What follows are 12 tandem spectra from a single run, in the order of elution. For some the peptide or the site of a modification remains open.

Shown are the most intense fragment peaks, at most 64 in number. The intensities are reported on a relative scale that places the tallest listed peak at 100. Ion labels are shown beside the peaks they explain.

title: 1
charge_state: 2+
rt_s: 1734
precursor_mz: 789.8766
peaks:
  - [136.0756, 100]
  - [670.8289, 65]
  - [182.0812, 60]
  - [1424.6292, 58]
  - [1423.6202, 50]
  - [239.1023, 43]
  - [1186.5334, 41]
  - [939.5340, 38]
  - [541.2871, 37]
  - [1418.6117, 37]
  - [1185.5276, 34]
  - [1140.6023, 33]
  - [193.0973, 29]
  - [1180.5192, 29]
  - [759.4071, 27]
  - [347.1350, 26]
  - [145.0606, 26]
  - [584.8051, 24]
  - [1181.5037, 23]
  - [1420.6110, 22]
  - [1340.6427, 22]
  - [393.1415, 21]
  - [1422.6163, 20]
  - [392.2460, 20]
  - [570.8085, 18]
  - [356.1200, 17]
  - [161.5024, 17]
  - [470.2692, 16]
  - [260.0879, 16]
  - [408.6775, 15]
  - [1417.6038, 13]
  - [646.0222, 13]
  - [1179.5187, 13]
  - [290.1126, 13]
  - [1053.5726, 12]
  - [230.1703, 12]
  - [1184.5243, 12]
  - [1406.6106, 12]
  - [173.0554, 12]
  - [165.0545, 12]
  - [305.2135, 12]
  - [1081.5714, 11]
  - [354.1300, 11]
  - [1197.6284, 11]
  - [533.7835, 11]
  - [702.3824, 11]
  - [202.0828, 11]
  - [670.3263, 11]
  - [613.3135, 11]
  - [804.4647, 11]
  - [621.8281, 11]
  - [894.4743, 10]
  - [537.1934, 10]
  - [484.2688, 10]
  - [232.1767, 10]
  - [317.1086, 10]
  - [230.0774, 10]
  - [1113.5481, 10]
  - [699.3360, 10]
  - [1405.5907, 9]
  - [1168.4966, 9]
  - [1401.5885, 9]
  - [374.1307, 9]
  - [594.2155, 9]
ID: not identified

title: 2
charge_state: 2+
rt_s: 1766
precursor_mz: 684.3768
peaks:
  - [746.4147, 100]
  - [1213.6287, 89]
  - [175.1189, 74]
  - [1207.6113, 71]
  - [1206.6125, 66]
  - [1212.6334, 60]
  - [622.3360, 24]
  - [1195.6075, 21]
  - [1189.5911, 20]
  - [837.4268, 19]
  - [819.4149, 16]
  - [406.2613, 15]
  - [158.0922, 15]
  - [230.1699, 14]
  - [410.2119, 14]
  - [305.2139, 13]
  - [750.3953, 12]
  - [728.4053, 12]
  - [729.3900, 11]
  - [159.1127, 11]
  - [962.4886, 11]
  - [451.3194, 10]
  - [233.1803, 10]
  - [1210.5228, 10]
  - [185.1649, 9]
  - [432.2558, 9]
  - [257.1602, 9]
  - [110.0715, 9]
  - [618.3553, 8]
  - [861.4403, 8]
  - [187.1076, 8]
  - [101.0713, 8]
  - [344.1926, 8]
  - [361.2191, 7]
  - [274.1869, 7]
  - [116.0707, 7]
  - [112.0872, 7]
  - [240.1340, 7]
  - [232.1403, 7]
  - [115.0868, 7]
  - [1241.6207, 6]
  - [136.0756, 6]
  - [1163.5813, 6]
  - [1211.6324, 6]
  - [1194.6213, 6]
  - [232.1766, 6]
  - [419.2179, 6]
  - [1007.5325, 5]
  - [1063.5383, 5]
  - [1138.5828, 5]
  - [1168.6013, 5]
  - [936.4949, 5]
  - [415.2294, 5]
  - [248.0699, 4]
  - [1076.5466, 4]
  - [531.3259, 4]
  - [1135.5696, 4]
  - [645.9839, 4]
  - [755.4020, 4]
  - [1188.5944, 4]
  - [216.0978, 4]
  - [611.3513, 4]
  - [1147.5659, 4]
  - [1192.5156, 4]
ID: unknown

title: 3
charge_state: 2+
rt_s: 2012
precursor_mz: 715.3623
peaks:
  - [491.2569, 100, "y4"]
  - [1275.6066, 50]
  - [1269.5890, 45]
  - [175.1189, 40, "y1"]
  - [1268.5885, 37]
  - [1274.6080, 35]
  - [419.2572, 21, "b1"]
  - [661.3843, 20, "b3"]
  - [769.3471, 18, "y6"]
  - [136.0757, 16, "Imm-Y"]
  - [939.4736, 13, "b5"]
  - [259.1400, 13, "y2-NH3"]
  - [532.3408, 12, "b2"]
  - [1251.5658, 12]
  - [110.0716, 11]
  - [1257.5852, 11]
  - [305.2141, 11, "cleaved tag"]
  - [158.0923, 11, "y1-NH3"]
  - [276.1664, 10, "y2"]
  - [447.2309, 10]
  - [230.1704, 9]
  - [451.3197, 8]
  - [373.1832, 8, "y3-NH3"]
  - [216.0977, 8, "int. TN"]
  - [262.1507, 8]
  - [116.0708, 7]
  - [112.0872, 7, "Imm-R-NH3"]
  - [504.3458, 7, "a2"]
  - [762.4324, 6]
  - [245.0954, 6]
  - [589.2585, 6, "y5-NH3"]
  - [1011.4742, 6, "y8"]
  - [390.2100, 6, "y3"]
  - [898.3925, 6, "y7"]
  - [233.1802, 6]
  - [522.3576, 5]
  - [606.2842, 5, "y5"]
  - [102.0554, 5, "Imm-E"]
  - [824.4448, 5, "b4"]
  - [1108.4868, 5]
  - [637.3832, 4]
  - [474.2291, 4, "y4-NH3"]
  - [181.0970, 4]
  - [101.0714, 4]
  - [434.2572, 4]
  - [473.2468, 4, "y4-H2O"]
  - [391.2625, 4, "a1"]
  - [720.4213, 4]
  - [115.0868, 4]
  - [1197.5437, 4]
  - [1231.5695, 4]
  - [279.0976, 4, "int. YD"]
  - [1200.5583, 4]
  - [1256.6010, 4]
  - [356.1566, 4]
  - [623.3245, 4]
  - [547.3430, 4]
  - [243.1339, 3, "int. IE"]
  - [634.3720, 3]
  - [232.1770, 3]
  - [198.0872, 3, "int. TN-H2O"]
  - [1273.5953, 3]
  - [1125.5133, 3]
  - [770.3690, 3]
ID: [TMTpro]-NIEYDTNTR
Assignment confidence: 99%
Lower-ranked matches: none found

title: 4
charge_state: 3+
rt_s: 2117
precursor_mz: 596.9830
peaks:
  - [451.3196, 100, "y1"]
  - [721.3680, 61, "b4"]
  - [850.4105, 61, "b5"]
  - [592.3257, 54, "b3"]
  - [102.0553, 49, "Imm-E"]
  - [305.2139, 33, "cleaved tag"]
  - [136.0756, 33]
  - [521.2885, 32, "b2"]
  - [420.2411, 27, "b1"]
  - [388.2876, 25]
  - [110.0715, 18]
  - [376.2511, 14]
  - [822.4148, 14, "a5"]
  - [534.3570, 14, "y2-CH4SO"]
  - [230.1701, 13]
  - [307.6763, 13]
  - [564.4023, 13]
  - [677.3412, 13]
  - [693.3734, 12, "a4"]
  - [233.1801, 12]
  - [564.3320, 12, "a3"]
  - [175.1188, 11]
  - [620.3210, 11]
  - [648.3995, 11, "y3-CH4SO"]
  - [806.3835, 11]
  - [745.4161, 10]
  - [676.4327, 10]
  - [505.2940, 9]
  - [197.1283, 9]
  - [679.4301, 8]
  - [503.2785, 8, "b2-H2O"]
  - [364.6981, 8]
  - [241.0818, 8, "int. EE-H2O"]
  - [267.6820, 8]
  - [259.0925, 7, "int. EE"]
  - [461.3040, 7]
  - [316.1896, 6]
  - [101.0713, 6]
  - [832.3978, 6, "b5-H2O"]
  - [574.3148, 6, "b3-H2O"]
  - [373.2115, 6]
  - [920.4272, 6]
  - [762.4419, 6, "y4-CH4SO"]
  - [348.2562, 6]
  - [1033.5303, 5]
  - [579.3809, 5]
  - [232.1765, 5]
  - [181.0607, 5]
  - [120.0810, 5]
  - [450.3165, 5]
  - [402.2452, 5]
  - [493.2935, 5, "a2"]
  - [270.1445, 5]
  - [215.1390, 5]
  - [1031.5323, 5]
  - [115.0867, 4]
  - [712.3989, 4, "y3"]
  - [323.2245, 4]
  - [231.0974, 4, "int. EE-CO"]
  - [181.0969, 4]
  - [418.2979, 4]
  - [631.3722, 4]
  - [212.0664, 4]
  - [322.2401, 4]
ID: [TMTpro]-DTAEEINNM[Oxidation]K[TMTpro]
Assignment confidence: 75%
Lower-ranked matches: none found

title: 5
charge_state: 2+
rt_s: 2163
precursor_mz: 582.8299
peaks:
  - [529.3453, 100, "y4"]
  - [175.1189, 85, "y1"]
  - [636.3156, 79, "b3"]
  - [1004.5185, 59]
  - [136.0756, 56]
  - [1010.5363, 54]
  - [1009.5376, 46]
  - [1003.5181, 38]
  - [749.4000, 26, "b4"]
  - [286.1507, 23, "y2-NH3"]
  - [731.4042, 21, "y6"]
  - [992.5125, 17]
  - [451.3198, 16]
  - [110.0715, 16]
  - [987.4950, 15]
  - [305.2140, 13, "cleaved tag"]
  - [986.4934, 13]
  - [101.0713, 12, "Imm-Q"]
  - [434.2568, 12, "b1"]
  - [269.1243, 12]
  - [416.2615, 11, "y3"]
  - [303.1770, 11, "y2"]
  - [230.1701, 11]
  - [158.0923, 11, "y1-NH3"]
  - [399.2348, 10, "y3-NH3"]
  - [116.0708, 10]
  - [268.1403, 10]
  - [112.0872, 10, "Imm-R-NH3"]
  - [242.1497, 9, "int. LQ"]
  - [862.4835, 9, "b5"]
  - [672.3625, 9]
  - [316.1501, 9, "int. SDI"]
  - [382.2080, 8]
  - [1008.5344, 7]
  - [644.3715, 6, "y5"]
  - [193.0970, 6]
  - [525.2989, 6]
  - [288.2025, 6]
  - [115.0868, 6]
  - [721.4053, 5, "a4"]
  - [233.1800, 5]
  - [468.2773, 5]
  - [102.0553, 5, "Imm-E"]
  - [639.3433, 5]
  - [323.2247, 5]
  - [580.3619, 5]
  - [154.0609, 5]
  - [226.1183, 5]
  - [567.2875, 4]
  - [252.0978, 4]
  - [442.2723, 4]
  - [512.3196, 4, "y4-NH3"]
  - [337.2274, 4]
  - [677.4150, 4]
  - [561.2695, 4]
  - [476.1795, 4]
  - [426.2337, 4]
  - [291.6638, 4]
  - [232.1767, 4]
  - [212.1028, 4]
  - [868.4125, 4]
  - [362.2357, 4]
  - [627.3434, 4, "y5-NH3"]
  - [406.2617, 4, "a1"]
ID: [TMTpro]-ESDILQR
Assignment confidence: 99%
Lower-ranked matches: none found

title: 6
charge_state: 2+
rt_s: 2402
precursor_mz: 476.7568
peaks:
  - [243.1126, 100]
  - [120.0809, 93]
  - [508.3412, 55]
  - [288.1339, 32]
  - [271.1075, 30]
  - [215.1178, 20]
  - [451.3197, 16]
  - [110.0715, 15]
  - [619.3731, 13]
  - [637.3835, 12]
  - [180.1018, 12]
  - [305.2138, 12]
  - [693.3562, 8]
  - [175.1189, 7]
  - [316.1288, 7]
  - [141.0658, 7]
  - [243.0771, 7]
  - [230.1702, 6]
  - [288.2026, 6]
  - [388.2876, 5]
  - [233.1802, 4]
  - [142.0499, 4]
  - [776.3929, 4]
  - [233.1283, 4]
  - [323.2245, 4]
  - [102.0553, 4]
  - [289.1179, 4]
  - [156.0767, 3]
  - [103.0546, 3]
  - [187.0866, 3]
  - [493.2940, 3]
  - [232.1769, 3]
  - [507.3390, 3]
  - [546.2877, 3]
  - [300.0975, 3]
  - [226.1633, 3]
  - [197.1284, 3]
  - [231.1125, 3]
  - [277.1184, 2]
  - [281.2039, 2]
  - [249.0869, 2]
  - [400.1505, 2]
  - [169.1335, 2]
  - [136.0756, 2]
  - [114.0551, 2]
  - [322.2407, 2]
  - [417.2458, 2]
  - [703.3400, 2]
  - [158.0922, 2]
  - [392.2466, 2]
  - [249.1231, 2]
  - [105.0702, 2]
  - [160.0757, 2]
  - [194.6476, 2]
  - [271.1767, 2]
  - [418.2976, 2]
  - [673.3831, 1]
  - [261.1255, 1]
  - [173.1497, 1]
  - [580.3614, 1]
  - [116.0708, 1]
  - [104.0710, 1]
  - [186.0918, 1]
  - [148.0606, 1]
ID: unknown

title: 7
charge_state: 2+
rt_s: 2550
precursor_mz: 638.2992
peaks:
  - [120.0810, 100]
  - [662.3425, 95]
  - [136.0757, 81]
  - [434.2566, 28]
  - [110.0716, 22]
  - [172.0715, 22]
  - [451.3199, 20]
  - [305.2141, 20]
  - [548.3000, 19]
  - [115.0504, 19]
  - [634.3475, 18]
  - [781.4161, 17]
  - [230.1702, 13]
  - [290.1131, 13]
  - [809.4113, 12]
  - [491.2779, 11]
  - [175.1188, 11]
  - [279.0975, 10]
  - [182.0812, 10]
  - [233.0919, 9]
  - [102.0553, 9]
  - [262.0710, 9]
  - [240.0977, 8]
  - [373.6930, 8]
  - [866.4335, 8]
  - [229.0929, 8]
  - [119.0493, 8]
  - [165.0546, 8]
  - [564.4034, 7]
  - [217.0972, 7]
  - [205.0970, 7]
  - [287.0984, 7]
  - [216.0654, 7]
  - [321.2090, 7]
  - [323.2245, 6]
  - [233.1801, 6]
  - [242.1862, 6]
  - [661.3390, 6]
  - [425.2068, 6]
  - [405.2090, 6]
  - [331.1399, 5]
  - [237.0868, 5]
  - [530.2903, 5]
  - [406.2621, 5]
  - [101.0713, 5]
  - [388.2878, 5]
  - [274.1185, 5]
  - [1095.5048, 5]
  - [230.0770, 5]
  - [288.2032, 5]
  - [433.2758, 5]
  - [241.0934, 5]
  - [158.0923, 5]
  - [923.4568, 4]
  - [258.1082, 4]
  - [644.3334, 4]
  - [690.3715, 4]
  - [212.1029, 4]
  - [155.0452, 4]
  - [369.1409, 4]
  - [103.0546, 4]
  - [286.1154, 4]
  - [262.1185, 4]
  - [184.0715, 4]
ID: none found

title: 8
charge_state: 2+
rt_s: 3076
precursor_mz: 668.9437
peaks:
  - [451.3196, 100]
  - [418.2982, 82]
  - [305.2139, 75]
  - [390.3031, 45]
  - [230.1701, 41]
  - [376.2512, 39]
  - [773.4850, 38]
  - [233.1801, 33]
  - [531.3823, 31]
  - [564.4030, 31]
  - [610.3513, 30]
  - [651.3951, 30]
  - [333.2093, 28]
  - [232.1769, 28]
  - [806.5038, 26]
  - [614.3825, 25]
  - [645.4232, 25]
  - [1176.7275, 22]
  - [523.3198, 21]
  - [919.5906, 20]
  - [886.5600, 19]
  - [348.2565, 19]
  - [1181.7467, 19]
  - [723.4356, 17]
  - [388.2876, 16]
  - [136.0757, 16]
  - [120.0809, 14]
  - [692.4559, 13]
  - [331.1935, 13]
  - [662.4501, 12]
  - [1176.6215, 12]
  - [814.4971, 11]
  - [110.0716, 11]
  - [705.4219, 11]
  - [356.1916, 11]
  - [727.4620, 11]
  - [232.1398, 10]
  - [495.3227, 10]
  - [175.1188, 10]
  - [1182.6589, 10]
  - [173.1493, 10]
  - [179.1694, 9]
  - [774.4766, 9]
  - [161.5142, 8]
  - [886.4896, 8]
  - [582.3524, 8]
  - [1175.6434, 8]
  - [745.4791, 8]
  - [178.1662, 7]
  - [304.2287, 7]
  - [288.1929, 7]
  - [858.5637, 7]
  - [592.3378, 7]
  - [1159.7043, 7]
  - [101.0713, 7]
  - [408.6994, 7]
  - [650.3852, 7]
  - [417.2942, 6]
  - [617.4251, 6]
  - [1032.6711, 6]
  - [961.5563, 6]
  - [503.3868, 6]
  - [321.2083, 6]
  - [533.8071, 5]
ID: no confident match

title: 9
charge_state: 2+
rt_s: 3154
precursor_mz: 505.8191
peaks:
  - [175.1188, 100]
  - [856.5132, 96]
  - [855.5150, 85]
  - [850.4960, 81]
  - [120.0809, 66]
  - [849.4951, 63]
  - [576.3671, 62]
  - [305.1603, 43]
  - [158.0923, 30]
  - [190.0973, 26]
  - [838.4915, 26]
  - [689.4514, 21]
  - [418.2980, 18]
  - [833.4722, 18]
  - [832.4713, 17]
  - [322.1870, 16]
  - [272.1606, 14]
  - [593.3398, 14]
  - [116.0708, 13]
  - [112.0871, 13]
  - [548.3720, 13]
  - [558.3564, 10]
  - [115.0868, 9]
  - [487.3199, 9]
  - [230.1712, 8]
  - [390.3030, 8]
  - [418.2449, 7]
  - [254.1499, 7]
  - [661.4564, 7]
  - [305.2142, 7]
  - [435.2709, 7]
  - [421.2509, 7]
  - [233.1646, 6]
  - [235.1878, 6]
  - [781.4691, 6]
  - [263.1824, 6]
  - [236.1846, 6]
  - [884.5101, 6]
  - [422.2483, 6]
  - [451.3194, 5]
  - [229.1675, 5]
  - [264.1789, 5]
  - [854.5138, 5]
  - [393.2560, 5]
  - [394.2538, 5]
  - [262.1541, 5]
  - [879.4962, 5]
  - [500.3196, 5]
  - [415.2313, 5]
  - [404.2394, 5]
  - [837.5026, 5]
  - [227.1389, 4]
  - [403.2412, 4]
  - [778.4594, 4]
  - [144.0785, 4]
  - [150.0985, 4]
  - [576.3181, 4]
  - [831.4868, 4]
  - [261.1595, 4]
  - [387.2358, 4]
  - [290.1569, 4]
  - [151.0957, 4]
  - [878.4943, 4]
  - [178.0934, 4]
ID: unknown

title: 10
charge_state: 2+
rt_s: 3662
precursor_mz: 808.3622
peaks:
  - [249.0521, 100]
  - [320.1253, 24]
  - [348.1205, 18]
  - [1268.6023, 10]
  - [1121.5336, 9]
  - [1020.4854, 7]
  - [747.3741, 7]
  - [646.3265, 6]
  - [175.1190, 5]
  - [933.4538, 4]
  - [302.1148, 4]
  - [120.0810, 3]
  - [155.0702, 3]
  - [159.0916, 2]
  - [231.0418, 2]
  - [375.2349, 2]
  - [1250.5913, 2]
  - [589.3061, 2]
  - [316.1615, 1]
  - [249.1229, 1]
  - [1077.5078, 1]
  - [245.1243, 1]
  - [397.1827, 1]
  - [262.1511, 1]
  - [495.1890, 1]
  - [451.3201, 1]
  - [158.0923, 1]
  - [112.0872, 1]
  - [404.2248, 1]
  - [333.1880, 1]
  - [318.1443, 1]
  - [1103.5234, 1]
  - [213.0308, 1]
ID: unidentified

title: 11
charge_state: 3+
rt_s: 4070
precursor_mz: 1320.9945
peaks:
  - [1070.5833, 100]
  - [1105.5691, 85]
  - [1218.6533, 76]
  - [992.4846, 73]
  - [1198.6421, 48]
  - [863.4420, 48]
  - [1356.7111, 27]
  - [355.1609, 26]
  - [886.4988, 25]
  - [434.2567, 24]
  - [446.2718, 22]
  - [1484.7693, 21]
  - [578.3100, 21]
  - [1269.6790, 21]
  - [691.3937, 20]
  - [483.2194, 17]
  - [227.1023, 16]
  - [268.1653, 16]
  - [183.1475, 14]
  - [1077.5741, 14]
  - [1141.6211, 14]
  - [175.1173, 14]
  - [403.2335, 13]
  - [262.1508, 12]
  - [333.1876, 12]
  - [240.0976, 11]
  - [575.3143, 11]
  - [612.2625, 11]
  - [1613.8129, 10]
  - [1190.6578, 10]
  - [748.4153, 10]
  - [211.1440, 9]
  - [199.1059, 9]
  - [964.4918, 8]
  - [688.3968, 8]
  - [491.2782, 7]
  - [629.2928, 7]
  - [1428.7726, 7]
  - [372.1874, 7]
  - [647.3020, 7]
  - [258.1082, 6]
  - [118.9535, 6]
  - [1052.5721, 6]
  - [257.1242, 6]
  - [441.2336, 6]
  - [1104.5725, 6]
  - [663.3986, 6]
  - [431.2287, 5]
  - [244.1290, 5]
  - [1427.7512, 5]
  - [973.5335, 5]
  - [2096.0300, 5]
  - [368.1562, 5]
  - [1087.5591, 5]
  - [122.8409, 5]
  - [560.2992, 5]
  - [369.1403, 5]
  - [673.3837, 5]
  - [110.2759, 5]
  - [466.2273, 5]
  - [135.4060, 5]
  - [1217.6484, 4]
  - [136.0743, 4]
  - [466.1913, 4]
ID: no reliable match

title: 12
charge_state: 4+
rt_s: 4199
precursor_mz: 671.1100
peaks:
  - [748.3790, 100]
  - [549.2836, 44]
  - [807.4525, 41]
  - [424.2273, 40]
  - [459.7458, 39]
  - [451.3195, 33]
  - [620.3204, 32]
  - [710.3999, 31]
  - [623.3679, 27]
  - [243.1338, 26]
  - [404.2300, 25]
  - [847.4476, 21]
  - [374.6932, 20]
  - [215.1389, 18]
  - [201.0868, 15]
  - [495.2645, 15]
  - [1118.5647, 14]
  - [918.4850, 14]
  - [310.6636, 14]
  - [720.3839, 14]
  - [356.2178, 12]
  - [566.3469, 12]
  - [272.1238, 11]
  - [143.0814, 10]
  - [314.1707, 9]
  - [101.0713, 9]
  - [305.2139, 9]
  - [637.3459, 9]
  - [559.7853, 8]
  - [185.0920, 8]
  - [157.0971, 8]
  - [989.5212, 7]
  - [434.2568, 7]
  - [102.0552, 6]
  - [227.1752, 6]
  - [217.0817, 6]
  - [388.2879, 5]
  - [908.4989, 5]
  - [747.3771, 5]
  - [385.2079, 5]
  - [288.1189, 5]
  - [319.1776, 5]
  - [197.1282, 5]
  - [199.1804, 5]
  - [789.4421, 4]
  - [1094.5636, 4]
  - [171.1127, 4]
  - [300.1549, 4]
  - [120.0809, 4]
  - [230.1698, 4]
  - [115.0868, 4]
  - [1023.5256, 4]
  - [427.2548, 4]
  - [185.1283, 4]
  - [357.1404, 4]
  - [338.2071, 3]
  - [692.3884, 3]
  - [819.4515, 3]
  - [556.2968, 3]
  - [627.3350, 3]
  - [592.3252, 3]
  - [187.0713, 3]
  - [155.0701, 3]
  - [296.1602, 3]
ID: no confident match

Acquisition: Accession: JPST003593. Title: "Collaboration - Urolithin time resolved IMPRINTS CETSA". This sample is of Homo sapiens origin. Peptides were generated by digestion with trypsin. Instrument used: Q Exactive. Fragmentation used: HCD.